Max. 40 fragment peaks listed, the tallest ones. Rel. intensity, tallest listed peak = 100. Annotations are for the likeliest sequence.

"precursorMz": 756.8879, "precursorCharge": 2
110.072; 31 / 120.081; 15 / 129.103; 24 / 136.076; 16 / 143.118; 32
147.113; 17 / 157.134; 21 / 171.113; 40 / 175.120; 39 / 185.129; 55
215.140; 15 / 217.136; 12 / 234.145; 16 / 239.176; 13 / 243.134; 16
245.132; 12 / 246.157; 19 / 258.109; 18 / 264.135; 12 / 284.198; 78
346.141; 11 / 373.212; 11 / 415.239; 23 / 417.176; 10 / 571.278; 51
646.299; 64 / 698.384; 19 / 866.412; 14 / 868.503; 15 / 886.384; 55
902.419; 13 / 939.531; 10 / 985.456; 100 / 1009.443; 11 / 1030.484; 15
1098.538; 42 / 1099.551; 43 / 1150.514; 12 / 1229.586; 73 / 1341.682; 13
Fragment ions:
y1 +R: 175.120
y5: 571.278
y8 +EAD: 886.384
y9 +V: 985.456
y10 +I: 1098.538
y11 +M: 1229.586
b2 +LA: 185.129
b3 +V: 284.198
b4 +M: 415.239
a2: 157.134
internal AV-CO: 143.118
internal AV: 171.113
internal MI-CO: 217.136
internal MI: 245.132
imm H: 110.072
Call: LAVMIVEADHAGMR
Confidence: 0.99
Other contenders: nothing close
Modifications: none | Calculated monoisotopic mass: 1511.7589 Da | Precursor mass error: +1.6 ppm | Explained intensity: 60% | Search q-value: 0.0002 | Protein match: Quinone oxidoreductase 1 (qorA7, A0ABY3YZH9) | Precursor neutral mass: 1511.761 Da | Residues the ladder does not order: L1-A2, E7-D9, H10-M13

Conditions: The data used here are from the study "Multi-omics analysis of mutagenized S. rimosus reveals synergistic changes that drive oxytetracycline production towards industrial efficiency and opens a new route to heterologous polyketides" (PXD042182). Species of origin: Streptomyces rimosus subsp. rimosus. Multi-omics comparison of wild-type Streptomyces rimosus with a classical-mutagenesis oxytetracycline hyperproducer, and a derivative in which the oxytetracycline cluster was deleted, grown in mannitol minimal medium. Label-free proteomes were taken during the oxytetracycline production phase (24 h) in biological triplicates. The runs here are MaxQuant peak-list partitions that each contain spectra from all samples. Recorded for this sample: material: cells. Protease for the digest: trypsin. Tandem mass spectra were obtained on Q Exactive HF. Where isotope peaks gave a fragment's charge, it was converted to its singly charged m/z.